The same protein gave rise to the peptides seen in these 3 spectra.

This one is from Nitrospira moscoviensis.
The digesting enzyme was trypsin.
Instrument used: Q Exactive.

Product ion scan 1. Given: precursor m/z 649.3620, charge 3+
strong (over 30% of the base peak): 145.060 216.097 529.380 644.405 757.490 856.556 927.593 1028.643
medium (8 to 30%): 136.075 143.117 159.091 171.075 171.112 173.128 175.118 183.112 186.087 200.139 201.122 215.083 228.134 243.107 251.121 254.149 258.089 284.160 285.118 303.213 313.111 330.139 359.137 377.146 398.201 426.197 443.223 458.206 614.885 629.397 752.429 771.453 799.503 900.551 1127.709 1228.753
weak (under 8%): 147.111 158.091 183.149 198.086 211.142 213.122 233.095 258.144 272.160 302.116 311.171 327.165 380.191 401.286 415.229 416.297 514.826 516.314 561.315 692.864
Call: SGANLGSMTVTAVLDLLRK [99%]
Labelled peaks: int LG-CO at 143.117 | b2 at 145.060 | y1 at 147.111 | int AN-CO at 158.091 | int LG at 171.112 | int TV-CO at 173.128 | int TV-H2O at 183.112 | int AN at 186.087 | b3-H2O at 198.086 | y3-NH3^2+ at 200.139 | int TV at 201.122 | int MT-H2O at 215.083 | b3 at 216.097 | int NL at 228.134 | int MT at 233.095 | int GAN at 243.107 | int VTA-H2O at 254.149 | int LGS at 258.144 | int VTA at 272.160 | y2 at 303.213 | b4-NH3 at 313.111 | b4 at 330.139 | int GSMT at 377.146 | a5 at 415.229 | y3 at 416.297 | b5-NH3 at 426.197 | b5 at 443.223 | y9^2+ at 514.826 | y4 at 529.380 | y11^2+ at 614.885 | y5 at 644.405 | y14^2+ at 752.429 | y6 at 757.490 | y7 at 856.556 | y8 at 927.593 | y9 at 1028.643 | y10 at 1127.709 | y11 at 1228.753

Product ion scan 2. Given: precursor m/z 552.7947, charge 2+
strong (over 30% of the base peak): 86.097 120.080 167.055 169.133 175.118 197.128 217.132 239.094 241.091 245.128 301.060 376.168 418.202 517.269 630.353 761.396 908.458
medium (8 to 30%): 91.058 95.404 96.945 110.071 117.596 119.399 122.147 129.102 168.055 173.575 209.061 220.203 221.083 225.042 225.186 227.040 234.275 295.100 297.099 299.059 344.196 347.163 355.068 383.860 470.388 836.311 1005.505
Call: VPFMLVAGDR [99%]
Labelled peaks: immonium L/I at 86.097 | immonium F at 120.080 | a2 at 169.133 | y1 at 175.118 | b2 at 197.128 | int PF-CO at 217.132 | int PF at 245.128 | b3 at 344.196 | y3 at 347.163 | int PFM at 376.168 | y4 at 418.202 | y5 at 517.269 | y6 at 630.353 | y7 at 761.396 | y8 at 908.458 | y9 at 1005.505

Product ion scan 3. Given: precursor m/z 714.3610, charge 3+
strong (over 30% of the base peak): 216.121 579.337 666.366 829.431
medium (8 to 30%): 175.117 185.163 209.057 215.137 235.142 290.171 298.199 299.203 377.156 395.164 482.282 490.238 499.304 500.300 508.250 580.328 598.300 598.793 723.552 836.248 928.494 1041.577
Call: EQHIKDGYELVYSPHVAR [99%]
Labelled peaks: y1 at 175.117 | y5^2+ at 290.171 | b3-H2O at 377.156 | b3 at 395.164 | y4 at 482.282 | b4-H2O at 490.238 | b4 at 508.250 | y5 at 579.337 | y6 at 666.366 | y7 at 829.431 | y8 at 928.494 | y9 at 1041.577

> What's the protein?
Threonine--tRNA ligase (thrS, A0A0K2G831).

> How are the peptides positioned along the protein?
EQHIKDGYELVYSPHVAR (282-299), VPFMLVAGDR (590-599), SGANLGSMTVTAVLDLLRK (612-630).

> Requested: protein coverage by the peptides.
Residue count: 47 covered of 643 total (7%).